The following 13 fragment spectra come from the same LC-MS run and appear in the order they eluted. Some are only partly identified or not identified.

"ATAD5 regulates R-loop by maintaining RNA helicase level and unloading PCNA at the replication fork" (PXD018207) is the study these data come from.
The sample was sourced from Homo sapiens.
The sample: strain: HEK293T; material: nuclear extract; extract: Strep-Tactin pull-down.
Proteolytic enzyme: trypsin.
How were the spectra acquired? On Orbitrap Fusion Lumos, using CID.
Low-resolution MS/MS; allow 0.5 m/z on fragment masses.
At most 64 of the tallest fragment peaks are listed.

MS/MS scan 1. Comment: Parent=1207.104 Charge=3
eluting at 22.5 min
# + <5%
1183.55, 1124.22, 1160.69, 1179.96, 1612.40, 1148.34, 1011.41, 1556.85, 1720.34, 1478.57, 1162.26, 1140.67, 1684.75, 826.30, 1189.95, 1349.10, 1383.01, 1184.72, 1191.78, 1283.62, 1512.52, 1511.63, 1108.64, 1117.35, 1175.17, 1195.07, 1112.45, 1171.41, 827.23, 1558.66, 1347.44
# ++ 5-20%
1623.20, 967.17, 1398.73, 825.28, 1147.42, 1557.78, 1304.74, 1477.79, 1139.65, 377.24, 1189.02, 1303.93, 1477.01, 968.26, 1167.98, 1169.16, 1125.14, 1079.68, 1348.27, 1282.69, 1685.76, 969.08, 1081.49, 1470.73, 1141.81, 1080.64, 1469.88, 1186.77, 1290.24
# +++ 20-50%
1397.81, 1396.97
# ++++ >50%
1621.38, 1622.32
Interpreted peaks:
  377.24 y(3) +PTC(cam)
  825.28 y(6) +C(cam)C(cam)Q
  1011.41 y(8) +SV
  1139.65 y(9) +Q
  1684.75 y(13)
  1304.74 b(20)^2+
  1397.81 b(22)^2+ +SV
  1477.79 b(23)^2+ +C(cam)
  826.30 y(6) isotope
  1140.67 y(9) isotope
Best hit: TTYC(cam)RPSC(cam)C(cam)VSSC(cam)C(cam)RPQC(cam)C(cam)QSVC(cam)C(cam)QPTC(cam)
Assignment confidence: 90%
Next best: none in contention
Modifications: carbamidomethylation on C4, carbamidomethylation on C8, carbamidomethylation on C9, carbamidomethylation on C13, carbamidomethylation on C14, carbamidomethylation on C18, carbamidomethylation on C19, carbamidomethylation on C23, carbamidomethylation on C24 and carbamidomethylation on C28

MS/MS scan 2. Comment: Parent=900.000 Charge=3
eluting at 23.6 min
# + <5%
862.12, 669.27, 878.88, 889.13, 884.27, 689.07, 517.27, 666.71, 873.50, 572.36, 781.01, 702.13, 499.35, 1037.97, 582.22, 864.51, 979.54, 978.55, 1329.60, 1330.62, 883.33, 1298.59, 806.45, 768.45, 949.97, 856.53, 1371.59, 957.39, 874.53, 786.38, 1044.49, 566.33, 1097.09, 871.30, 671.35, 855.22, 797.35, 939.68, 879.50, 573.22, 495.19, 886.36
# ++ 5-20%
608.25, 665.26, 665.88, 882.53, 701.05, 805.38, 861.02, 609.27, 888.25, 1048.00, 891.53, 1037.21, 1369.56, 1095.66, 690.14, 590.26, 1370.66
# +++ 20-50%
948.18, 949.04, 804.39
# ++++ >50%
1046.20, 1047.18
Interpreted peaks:
  495.19 y(3) +C(cam)C(cam)R
  582.22 y(4) +S
  669.27 y(5) +S
  797.35 y(6) +Q
  957.39 y(7) +C(cam)
  1044.49 y(8) +S
  1329.60 y(11) +PTS
  665.26 y(11)^2+
  701.05 y(12)^2+ +A
  781.01 y(13)^2+ +C(cam)
  861.02 y(14)^2+ +C(cam)
  948.18 y(16)^2+ +SS
  1046.20 y(18)^2+ +PV
  1095.66 y(19)^2+ +V
  608.25 b(5)
  804.39 b(7) +PV
  891.53 b(8) +S
  978.55 b(9) +S
  1298.59 b(11) +C(cam)C(cam)
  1369.56 b(12) +A
  590.26 b(5)-H2O
  786.38 b(7)-H2O
  609.27 b(5) isotope
  805.38 b(7) isotope
  1330.62 y(11) isotope
  1370.66 b(12) isotope
Best hit: STC(cam)C(cam)VPVSSC(cam)C(cam)APTSSC(cam)QSSC(cam)C(cam)R
Assignment confidence: 99%
Next best: none in contention
Modifications: carbamidomethylation on C3, carbamidomethylation on C4, carbamidomethylation on C10, carbamidomethylation on C11, carbamidomethylation on C17, carbamidomethylation on C21 and carbamidomethylation on C22

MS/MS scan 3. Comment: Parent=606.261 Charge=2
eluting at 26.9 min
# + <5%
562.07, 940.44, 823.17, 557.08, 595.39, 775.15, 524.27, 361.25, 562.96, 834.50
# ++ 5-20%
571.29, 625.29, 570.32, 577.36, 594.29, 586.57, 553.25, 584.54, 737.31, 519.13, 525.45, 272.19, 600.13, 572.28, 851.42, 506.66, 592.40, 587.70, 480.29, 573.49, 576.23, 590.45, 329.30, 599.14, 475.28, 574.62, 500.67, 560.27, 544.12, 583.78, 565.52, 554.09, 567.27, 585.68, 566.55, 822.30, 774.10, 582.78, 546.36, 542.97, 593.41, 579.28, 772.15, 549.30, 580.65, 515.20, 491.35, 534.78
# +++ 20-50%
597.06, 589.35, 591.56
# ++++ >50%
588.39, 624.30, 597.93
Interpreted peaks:
  272.19 y(2) +PR
  329.30 y(3) +G
  480.29 y(4) +C(triox)
  567.27 y(5) +S
  624.30 y(6) +G
  737.31 y(7) +L
  851.42 y(8) +N
  361.25 b(3) +SLC(cam)
  475.28 b(4) +N
  588.39 b(5) +L
  940.44 b(9)
  549.30 y(5)-H2O
  570.32 b(5)-H2O
  571.29 b(5)-NH3
  597.06 parent-H2O^2+
  572.28 b(5)-NH3 isotope
  589.35 b(5) isotope
  625.29 y(6) isotope
Best hit: SLC(cam)NLGSC(triox)GPR
Assignment confidence: 90%
Next best: none in contention
Modifications: carbamidomethylation on C3 and trioxidation on C8

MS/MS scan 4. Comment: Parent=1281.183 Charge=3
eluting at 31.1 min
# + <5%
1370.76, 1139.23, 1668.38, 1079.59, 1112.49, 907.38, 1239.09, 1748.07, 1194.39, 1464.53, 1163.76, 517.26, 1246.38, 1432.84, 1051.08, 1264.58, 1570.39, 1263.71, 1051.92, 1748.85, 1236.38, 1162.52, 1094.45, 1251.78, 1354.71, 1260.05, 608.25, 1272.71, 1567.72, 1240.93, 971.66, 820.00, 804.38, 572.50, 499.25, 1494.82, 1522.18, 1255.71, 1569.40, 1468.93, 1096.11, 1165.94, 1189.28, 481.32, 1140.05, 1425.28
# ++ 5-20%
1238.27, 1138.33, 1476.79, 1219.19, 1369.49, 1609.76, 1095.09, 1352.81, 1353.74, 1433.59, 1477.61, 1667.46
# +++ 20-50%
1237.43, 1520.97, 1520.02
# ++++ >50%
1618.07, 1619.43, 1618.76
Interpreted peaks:
  907.38 y(7)
  1162.52 y(10) +PAS
  1051.08 y(17)^2+
  1094.45 y(18)^2+ +S
  1237.43 y(21)^2+ +PTS
  1272.71 y(22)^2+ +A
  1520.02 y(26)^2+
  1618.07 y(28)^2+ +PV
  608.25 b(5)
  804.38 b(7) +PV
  1138.33 b(10) +SSC(cam)
  1369.49 b(12) +C(cam)A
  1567.72 b(14) +PT
  1139.23 b(10) isotope
Best hit: STC(cam)C(cam)VPVSSC(cam)C(cam)APTSSC(cam)QSSC(cam)C(cam)RPASC(cam)VSLLC(cam)R
Assignment confidence: 90%
Next best: none in contention
Modifications: carbamidomethylation on C3, carbamidomethylation on C4, carbamidomethylation on C10, carbamidomethylation on C11, carbamidomethylation on C17, carbamidomethylation on C21, carbamidomethylation on C22, carbamidomethylation on C27 and carbamidomethylation on C32

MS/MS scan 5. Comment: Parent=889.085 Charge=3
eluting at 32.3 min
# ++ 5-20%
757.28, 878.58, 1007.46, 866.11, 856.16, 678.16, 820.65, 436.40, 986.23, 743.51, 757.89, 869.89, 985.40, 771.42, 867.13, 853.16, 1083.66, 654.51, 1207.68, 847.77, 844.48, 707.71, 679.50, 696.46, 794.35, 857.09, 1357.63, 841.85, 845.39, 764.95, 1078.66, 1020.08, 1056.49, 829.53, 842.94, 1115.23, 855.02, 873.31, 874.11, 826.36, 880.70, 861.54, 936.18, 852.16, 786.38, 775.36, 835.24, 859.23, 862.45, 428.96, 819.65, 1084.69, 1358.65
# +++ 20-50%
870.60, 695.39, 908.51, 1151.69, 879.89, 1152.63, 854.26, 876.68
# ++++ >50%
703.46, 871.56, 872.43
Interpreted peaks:
  436.40 y(4)
  695.39 y(6) +C(cam)V
  794.35 y(7) +V
  908.51 y(8) +N
  1007.46 y(9) +V
  1151.69 y(11) +GS
  654.51 y(13)^2+ +GV
  757.89 b(13)^2+
  786.38 b(14)^2+ +G
  879.89 b(16)^2+ +SV
  986.23 b(18)^2+ +NV
  870.60 b(16)-H2O^2+
  696.46 y(6) isotope
  1152.63 y(11) isotope
Best hit: LLEGEEQR(cit)LC(cam)EGVGSVNVC(cam)VSSSR
Assignment confidence: 15%
Next best: LLEGEEQ(deam)RLC(cam)EGVGSVNVC(cam)VSSSR, probability 15%; LLEGEEQRLC(cam)EGVGSVNVC(cam)VSSSR with an M+1 precursor, probability 10%

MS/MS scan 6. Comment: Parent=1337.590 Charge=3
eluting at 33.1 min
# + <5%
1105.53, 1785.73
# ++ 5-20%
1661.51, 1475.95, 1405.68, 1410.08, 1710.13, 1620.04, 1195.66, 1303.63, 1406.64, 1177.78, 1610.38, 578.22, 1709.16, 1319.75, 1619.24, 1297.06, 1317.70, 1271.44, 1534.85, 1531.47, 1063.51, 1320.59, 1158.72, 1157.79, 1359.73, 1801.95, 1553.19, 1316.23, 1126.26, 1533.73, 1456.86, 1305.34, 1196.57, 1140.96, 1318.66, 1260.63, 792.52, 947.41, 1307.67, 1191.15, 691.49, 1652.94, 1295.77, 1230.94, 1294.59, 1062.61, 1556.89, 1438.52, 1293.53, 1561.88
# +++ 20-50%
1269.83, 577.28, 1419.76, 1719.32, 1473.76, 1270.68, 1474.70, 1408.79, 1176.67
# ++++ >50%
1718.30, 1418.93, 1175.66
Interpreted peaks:
  577.28 y(5)
  792.52 y(7) +TN
  1195.66 y(11)
  1405.68 y(13) +PI
  1533.73 y(14) +K
  947.41 y(17)^2+ +AC(cam)E
  1105.53 y(20)^2+ +TTN
  1140.96 y(21)^2+ +A
  1269.83 y(23)^2+ +PC(cam)
  1418.93 y(26)^2+ +PSN
  1619.24 y(29)^2+ +C(cam)KL
  1062.61 b(9)
  1175.66 b(10) +L
  1359.73 b(12) +PS
  1473.76 b(13) +N
  1801.95 b(16) +PC(cam)A
  1303.63 b(23)^2+
  1408.79 b(25)^2+ +PI
  1260.63 y(23)-H2O^2+
  1317.70 y(24)-H2O^2+
  1294.59 b(23)-H2O^2+
  1610.38 b(29)^2+ or y(29)-H2O^2+
  1709.16 b(31)-H2O^2+ or b(31)-NH3^2+
  578.22 y(5) isotope
  1176.67 b(10) isotope
  1196.57 y(11) isotope
  1406.64 y(13) isotope
  1474.70 b(13) isotope
Best hit: SLLESEDC(cam)KLPSNPC(cam)ATTNAC(cam)EKPIGSC(cam)VTNPC(triox)GPR
Assignment confidence: 35%
Next best: none in contention

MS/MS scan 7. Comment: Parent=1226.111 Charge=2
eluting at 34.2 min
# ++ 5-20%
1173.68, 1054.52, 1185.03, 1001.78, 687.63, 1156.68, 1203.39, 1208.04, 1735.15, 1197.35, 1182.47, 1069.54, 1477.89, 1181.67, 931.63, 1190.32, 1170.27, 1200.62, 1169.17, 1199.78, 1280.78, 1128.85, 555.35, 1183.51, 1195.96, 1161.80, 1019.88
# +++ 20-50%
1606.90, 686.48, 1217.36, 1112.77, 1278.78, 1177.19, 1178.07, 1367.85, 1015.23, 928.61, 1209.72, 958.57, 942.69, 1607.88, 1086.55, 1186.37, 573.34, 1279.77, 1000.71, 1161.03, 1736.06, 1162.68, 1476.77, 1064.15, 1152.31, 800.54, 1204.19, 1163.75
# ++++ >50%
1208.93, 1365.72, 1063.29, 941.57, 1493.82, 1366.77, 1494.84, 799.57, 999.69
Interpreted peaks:
  573.34 y(4)
  686.48 y(5) +I
  799.57 y(6) +I
  928.61 y(7) +E
  999.69 y(8) +A
  1278.78 y(10) +C(triox)Q
  1365.72 y(11) +S
  1493.82 y(12) +Q
  1606.90 y(13) +L
  1063.29 y(18)^2+
  1112.77 y(19)^2+ +V
  958.57 b(9)
  1086.55 b(10) +Q
  1173.68 b(11) +S
  555.35 y(4)-H2O
  1476.77 y(12)-NH3
  941.57 b(9)-NH3
  1069.54 b(10)-NH3
  1156.68 b(11)-NH3
  1217.36 parent-H2O^2+
  687.63 y(5) isotope
  800.54 y(6) isotope
  942.69 b(9)-NH3 isotope
  1000.71 y(8) isotope
  1279.77 y(10) isotope
  1366.77 y(11) isotope
  1477.89 y(12)-NH3 isotope
  1494.84 y(12) isotope
  1607.88 y(13) isotope
Best hit: QVVSSSEQLQSC(triox)QAEIIELRR
Assignment confidence: 85%
Next best: none in contention
Modifications: trioxidation on C12

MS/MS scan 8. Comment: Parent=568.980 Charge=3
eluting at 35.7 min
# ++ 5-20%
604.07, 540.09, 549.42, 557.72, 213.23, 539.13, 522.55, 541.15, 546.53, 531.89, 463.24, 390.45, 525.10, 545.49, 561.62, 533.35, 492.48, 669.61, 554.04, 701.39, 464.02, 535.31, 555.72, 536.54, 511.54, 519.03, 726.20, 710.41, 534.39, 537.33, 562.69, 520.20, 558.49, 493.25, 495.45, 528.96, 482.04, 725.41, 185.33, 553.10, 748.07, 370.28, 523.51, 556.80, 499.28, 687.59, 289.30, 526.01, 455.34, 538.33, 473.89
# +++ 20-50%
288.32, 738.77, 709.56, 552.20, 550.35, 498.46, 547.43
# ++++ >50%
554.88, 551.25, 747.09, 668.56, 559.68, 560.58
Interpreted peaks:
  288.32 y(2) +LR
  390.45 y(6)^2+
  547.43 y(9)^2+ +AQD
  604.07 y(10)^2+ +I
  668.56 y(11)^2+ +E
  747.09 y(12)^2+ +R(cit)
  498.46 y(12)^3+
  213.23 b(2) +LV
  370.28 b(3) +R(cit)
  709.56 b(12)^2+
Best hit: LVR(cit)EIAQDFKTDLR
Assignment confidence: 90%
Next best: none in contention
Modifications: citrullination on R3

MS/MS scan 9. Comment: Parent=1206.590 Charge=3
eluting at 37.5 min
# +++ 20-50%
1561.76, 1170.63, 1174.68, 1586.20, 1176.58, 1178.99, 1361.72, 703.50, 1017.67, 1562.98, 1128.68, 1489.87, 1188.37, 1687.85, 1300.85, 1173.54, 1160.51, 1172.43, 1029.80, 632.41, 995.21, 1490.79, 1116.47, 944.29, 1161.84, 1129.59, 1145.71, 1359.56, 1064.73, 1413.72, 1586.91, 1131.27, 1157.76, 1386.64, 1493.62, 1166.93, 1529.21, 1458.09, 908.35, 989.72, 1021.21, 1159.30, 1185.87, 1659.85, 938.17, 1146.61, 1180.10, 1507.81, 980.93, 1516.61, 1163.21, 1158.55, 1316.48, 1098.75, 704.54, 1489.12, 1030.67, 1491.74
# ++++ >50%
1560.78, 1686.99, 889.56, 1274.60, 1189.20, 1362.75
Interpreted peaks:
  632.41 y(6)
  703.50 y(7) +A
  889.56 y(9) +GE
  1017.67 y(10) +Q
  1145.71 y(11) +Q
  1274.60 y(12) +E
  1361.72 y(13) +S
  1489.87 y(14) +Q
  1560.78 y(15) +A
  1659.85 y(16) +V
  1686.99 b(15)
  944.29 b(17)^2+ +EA
  1064.73 b(20)^2+ +AVA
  1128.68 b(21)^2+ +Q
  1172.43 b(22)^2+ +S
  1300.85 b(24)^2+ +EQ
  1458.09 b(27)^2+ +QGE
  1493.62 b(28)^2+ +A
  1529.21 b(29)^2+ +A
  704.54 y(7) isotope
  1146.61 y(11) isotope
  1490.79 y(14) isotope
  1561.76 y(15) isotope
  1687.85 b(15) isotope
Best hit: LTAEVENAKC(cam)QNSKLEAAVAQSEQQGEAALSDAR with an M+1 precursor
Assignment confidence: 60%
Next best: LTAEVENAKC(cam)QN(deam)SKLEAAVAQSEQQGEAALSDAR, probability 15%; LTAEVENAKC(cam)Q(deam)NSKLEAAVAQSEQQGEAALSDAR, probability 10%; LTAEVEN(deam)AKC(cam)QNSKLEAAVAQSEQQGEAALSDAR, probability 5%

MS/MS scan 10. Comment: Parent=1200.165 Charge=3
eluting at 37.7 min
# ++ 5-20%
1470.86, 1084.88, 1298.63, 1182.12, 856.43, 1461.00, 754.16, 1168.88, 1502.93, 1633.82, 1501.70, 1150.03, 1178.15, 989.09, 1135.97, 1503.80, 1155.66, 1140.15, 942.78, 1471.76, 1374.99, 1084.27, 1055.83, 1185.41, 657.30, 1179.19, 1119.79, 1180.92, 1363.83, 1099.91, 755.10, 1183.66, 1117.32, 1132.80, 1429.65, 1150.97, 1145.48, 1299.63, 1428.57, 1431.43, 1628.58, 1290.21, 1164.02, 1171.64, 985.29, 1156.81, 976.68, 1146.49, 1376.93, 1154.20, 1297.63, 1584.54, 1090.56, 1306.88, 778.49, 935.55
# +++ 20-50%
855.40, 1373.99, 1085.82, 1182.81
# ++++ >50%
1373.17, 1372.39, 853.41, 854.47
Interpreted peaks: -
Best hit: unknown

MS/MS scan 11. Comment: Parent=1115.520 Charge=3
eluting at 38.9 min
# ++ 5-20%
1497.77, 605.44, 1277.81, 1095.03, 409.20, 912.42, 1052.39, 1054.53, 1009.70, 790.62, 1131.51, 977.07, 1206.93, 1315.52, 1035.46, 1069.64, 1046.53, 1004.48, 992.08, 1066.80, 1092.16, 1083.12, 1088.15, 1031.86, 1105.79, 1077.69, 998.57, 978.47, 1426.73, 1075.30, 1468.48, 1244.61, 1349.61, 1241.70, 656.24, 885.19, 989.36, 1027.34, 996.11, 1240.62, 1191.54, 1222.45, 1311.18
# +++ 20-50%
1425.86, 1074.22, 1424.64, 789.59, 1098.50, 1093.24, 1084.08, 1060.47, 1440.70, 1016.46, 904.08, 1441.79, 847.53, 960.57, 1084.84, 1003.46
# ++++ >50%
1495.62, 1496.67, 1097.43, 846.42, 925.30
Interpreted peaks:
  409.20 y(3) +YVK
  605.44 y(5) +PV
  789.59 y(7) +PS
  846.42 y(8) +G
  1046.53 y(10) +EA
  1277.81 y(12) +AC(cam)
  925.30 y(18)^2+
  960.57 y(19)^2+ +A
  1240.62 b(12)
  1424.64 b(14) +AL
  1495.62 b(15) +A
  1069.64 b(22)^2+
  1468.48 b(30)^2+
  1222.45 b(12)-H2O
  998.57 b(20)^2+ or a(10)
  790.62 y(7) isotope
  847.53 y(8) isotope
  1496.67 b(15) isotope
Best hit: YAPPPC(cam)GGPEDVALAPC(cam)TAAAAC(cam)EAGPSPVYVK with an M+1 precursor
Assignment confidence: 90%
Next best: none in contention
Modifications: carbamidomethylation on C6, carbamidomethylation on C17 and carbamidomethylation on C23

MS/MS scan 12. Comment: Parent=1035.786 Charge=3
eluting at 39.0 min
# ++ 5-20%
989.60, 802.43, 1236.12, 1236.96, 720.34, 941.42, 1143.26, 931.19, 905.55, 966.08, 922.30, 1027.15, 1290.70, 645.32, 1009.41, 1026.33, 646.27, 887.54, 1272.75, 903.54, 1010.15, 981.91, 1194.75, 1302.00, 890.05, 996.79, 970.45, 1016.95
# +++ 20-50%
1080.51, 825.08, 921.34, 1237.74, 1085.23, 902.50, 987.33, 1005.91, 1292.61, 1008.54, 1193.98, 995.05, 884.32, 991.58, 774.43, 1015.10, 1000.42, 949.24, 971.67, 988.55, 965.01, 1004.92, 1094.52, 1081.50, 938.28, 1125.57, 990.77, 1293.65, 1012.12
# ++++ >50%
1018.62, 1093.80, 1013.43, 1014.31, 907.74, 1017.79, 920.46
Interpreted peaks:
  645.32 y(5)
  774.43 y(6) +E
  887.54 y(7) +I
  1125.57 y(9) +HT
  1272.75 y(10) +F
  907.74 y(14)^2+
  965.01 y(15)^2+ +D
  1013.43 y(16)^2+ +P
  1093.80 y(17)^2+ +C(cam)
  1143.26 y(18)^2+ +V
  825.08 y(20)^3+ +ST
  1302.00 y(21)^2+ +E
  720.34 b(6)
  920.46 b(8) +TV
  1080.51 b(9) +C(cam)
  1292.61 b(11) +PD
  921.34 b(8) isotope
  1081.50 b(9) isotope
  1293.65 b(11) isotope
Best hit: SKC(triox)HESTVC(cam)PDYQSYFHTIEELQQK
Assignment confidence: 80%
Next best: none in contention

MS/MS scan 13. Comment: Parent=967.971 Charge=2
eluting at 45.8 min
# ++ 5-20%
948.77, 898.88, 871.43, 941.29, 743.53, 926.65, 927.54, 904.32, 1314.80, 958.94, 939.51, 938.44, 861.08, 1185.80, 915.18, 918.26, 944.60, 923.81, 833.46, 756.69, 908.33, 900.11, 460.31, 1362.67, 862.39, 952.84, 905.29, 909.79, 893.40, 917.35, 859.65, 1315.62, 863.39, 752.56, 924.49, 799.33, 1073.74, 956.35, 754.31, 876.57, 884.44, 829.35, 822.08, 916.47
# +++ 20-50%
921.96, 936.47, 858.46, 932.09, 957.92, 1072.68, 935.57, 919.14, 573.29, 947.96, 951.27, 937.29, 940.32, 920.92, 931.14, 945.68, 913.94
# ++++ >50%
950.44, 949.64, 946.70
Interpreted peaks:
  460.31 y(4)
  573.29 y(5) +I
  743.53 y(7) +GI
  858.46 y(8) +D
  957.92 y(9) +V
  1072.68 y(10) +D
  1185.80 y(11) +L
  1314.80 y(12) +E
  1362.67 b(12)
  859.65 y(8) isotope
  1073.74 y(10) isotope
  1315.62 y(12) isotope
Best hit: M(ox)DNSR(cit)ELDVDGIIAEIK
Assignment confidence: 95%
Next best: M(ox)DN(deam)SRELDVDGIIAEIK, probability 5%
The fragments leave the site open.
Modifications: oxidation on M1 and citrullination on R5